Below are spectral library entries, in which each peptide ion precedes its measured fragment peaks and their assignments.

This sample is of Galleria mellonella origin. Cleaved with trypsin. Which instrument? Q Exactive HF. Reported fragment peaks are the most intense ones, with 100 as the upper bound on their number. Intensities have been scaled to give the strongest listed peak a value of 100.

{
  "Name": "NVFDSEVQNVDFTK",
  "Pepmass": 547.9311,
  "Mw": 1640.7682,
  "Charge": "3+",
  "ions": {"201.124": 11,"203.067": [9, "internal-DS"],"214.119": [75, "b(2)"],"217.080": [18, "internal-SE"],"217.102": 11,"221.129": [8, "internal-FT-CO"],"225.099": 6,"226.083": 9,"228.135": [12, "internal-VQ"],"230.151": [11, "y(2)-H2O"],"235.108": [32, "internal-FD-CO"],"243.110": [8, "internal-QN"],"248.161": [53, "y(2)"],"249.124": [8, "internal-FT"],"257.130": 8,"263.103": [44, "internal-FD"],"270.146": 11,"280.129": 11,"297.157": 12,"298.141": 8,"313.117": 7,"314.098": 16,"325.151": 15,"329.147": [25, "internal-NVD"],"332.125": [23, "internal-FDS-H2O"],"342.177": [10, "internal-VQN"],"344.161": [6, "b(3)-NH3"],"346.140": [5, "internal-DFT-H2O"],"350.136": [25, "internal-FDS"],"361.188": [23, "b(3)"],"362.169": 10,"364.150": [8, "internal-DFT"],"367.164": 6,"369.189": 6,"377.146": 7,"377.219": [7, "y(3)-H2O"],"395.230": [56, "y(3)"],"412.184": 11,"413.173": 6,"417.214": [13, "y(7)-H2O++"],"426.209": 8,"431.179": [8, "internal-DSEV"],"433.173": 8,"439.195": 10,"440.178": 21,"442.164": 6,"443.157": 6,"457.204": [7, "internal-QNVD"],"459.186": [8, "b(4)-NH3"],"461.168": 28,"476.214": [25, "b(4)"],"479.178": [17, "internal-FDSE"],"492.245": [10, "y(4)-H2O"],"493.240": 9,"497.285": 7,"498.319": 13,"508.269": 7,"510.258": [88, "y(4)"],"514.230": 5,"525.280": 11,"528.208": 6,"532.242": 6,"545.234": [13, "b(5)-H2O"],"546.228": 5,"559.257": 8,"560.237": 12,"563.249": [12, "b(5)"],"569.794": 6,"577.264": 6,"578.250": 6,"588.239": 6,"609.326": [46, "y(5)"],"619.312": 7,"628.278": 9,"629.270": 7,"647.271": 7,"657.256": 8,"664.294": [6, "a(6)"],"666.360": 6,"674.279": [22, "b(6)-H2O"],"675.267": [13, "b(6)-NH3"],"688.303": 7,"692.290": [21, "b(6)"],"695.389": 14,"699.316": 11,"706.342": [16, "y(6)-NH3"],"720.350": 21,"723.368": [100, "y(6)"],"816.391": 7,"817.379": 13,"833.419": [18, "y(7)-H2O"],"834.403": [68, "y(7)-NH3"],"851.427": [39, "y(7)"],"857.409": 7,"898.576": 18,"915.454": 7,"928.452": 10,"950.495": [21, "y(8)"],"1138.585": 6,"1166.575": [9, "y(10)"]}
}
ID confidence: 0.99

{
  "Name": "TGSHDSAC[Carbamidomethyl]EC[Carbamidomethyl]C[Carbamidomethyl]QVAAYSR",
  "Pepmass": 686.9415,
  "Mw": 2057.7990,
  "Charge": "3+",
  "ions": {"200.140": [13, "internal-QV-CO"],"210.125": 5,"228.135": [15, "internal-QV"],"245.125": [6, "y(2)-NH3"],"248.160": 5,"262.152": [9, "y(2)"],"289.097": [17, "internal-C[Carbamidomethyl]Q"],"290.083": [6, "internal-C[Carbamidomethyl]E"],"291.191": 5,"324.167": 6,"327.204": 13,"341.090": 6,"408.195": [10, "y(3)-NH3"],"425.214": [15, "y(3)"],"440.285": 7,"455.200": 7,"458.298": 20,"473.174": [11, "b(9)++"],"496.252": [30, "y(4)"],"498.194": [10, "b(5)"],"505.410": 6,"507.189": 8,"552.539": 6,"567.208": [7, "b(6)-H2O"],"567.291": [100, "y(5)"],"573.116": 6,"585.227": [11, "b(6)"],"638.257": [12, "b(7)-H2O"],"656.264": [17, "b(7)"],"666.357": [53, "y(6)"],"725.275": 10,"777.392": [10, "y(7)-NH3"],"794.422": [30, "y(7)"],"816.293": [20, "b(8)"],"817.284": 12,"911.469": 8,"937.424": [7, "y(8)-NH3"],"945.336": [28, "b(9)"],"954.443": [17, "y(8)"],"1007.473": 7,"1032.442": 12,"1051.315": 7,"1105.377": [8, "b(10)"],"1146.503": 9,"1188.517": 8,"1265.401": [10, "b(11)"],"1492.518": [8, "b(13)"]}
}
ID confidence: 0.99

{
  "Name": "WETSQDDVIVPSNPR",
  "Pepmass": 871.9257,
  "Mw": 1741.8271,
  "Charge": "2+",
  "ions": {"216.103": 4,"227.687": 4,"255.146": [5, "y(2)-NH3"],"272.171": [7, "y(2)"],"288.135": [7, "a(2)"],"299.135": [3, "internal-PSN"],"315.165": 3,"316.130": [14, "b(2)"],"473.247": [6, "y(4)"],"553.274": [10, "y(5)-NH3"],"570.301": [100, "y(5)"],"608.340": 4,"669.370": [31, "y(6)"],"670.363": 10,"782.456": [36, "y(7)"],"809.261": 6,"839.437": 6,"848.378": 5,"881.524": [15, "y(8)"],"996.553": [17, "y(9)"],"1111.578": [20, "y(10)"],"1212.263": 5,"1239.632": [9, "y(11)"],"1326.680": [8, "y(12)"],"1427.720": [15, "y(13)"]}
}
ID confidence: 0.99